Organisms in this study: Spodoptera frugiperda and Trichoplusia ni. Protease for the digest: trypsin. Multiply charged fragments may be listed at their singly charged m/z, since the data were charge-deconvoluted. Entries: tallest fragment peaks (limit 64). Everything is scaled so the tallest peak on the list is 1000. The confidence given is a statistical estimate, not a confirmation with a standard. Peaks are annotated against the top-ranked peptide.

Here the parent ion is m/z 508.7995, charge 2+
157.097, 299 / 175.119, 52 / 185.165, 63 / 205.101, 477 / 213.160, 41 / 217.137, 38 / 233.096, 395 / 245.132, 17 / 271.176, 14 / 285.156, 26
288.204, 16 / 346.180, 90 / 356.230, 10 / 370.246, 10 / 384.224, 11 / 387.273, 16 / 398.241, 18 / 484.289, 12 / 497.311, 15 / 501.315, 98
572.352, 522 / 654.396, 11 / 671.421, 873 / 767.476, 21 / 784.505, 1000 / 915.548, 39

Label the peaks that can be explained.
175.119 is y1; 288.204 is y2; 387.273 is y3; 501.315 is y4; 572.352 is y5; 671.421 is y6; 784.505 is y7; 915.548 is y8; 233.096 is b2; 346.180 is b3; 271.176 is y2-NH3; 370.246 is y3-NH3; 484.289 is y4-NH3; 654.396 is y6-NH3; 767.476 is y7-NH3; 205.101 is a2; 185.165 is int. IV-CO; 213.160 is int. IV; 217.137 is int. MI-CO; 245.132 is int. MI; 285.156 is int. VAN; 384.224 is int. VANV; 398.241 is int. IVAN

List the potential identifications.
TMIVANVLR
Certainty: 0.99

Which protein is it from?
fumarate hydratase (LOC126910741, A0A9R0ETE5, Spodoptera frugiperda), residues 378 to 386 (other genes whose proteins hold it: 2).

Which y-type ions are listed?
y1, y2, y3, y4, y5, y6, y7 and y8.